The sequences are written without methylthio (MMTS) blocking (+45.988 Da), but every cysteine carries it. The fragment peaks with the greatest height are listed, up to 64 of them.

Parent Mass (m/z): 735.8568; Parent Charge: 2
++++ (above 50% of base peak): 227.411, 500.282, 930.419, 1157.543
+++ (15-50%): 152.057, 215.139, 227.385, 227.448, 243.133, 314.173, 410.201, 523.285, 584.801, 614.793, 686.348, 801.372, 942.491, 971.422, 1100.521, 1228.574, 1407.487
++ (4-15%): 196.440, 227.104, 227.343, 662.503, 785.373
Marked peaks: 215.14 a2, 227.10 internal EP, 243.13 b2, 314.17 b3, 410.20 b5-H2O, 500.28 y4, 523.29 b6-H2O, 614.79 y12++, 686.35 y6, 785.37 b8, 801.37 y7, 930.42 y8, 971.42 b10, 1100.52 y10, 1157.54 y11, 1228.57 y12
Potential peptides: {"ELAGGLEDGEPQQK": "99%"}
Modified residues: none
Error: -0.5 ppm
Cleavages seen: 7 of 13
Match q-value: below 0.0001
Precursor neutral mass: 1469.699 Da

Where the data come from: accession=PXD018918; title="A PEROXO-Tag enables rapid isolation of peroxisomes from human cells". Source species: Homo sapiens. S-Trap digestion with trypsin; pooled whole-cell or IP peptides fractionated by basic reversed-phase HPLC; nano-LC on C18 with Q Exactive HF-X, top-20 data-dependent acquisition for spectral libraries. Experimental condition: strain: HEK293T; material: whole-cell lysate; extract: none (whole-cell digest); pool: Control-PEROXO and HA-PEROXO cells combined, high pH fractionated. Enzyme used for proteolysis: trypsin. Instrument of acquisition: Q Exactive HF-X.